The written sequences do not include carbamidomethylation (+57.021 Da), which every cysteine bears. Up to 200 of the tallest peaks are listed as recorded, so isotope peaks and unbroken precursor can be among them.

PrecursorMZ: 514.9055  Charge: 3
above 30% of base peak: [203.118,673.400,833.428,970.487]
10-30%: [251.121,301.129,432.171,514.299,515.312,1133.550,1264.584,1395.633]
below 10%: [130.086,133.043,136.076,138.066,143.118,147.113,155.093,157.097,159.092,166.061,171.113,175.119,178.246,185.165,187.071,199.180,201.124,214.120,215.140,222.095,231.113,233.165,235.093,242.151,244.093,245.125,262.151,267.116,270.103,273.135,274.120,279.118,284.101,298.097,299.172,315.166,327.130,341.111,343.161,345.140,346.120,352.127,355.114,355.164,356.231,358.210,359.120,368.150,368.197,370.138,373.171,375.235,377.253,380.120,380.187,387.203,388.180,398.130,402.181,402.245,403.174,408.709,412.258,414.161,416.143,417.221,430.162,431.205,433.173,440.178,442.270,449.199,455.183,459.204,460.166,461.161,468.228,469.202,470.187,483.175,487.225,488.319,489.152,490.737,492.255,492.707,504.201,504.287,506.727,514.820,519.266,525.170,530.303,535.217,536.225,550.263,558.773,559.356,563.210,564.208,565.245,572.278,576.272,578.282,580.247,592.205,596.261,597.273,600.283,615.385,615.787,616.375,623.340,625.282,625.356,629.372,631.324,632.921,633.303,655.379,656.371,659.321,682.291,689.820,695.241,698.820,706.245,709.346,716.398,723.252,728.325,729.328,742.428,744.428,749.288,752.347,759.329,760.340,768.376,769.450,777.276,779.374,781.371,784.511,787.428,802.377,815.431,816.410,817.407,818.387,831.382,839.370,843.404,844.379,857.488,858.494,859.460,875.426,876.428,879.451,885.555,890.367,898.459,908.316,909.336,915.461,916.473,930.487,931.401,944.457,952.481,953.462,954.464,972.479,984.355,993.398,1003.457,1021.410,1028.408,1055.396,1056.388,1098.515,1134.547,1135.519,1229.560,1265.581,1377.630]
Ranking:
* FMMYHCGGALISR, almost certain
Formula: C67H103N19O17S3 | Calculated mass: 1541.6941 Da | Precursor error: +0.3 ppm | Share of listed intensity explained: 62% | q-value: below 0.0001 | From protein: Peptidase S1 domain-containing protein (g.43914, A0A1B6FCY5) | Location: 83-95 | Precursor neutral mass: 1541.695 Da
Fragment ions: 133.043 C(cam) immonium; 136.076 Y immonium; 175.119 y1; 201.124 int. IS; 242.151 int. GAL; 245.125 y2-NH3; 251.121 a2; 262.151 y2; 270.103 int. HC-CO; 273.135 int. YH-CO; 279.118 b2; 298.097 int. HC; 299.172 int. GGAL; 301.129 int. YH; 346.120 int. CGGA; 358.210 y3-NH3; 375.235 y3; 408.709 y8-NH3++; 417.221 y8++; 432.171 int. MYH; 433.173 int. MYH iso1; 461.161 int. YHC; 488.319 y4; 558.773 y10-NH3++; 559.356 y5; 563.210 int. MMYH; 564.208 int. MMYH iso1; 616.375 y6; 656.371 y7-NH3; 673.400 y7; 816.410 y8-NH3; 817.407 y8-NH3 iso1; 833.428 y8; 952.481 y9-H2O; 953.462 y9-NH3; 954.464 y9-NH3 iso1; 970.487 y9; 984.355 b8; 1055.396 b9; 1133.550 y10; 1134.547 y10 iso1; 1264.584 y11; 1265.581 y11 iso1; 1377.630 y12-H2O; 1395.633 y12

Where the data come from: Recorded for this sample: organism: Cuerna striata; material: spermatostyles (pooled from several males); extract: SDS-PAGE gel slice, in-gel tryptic digest; fraction: gel slice 3. The peptides result from digestion with trypsin. Spectrometer: Orbitrap Fusion Lumos.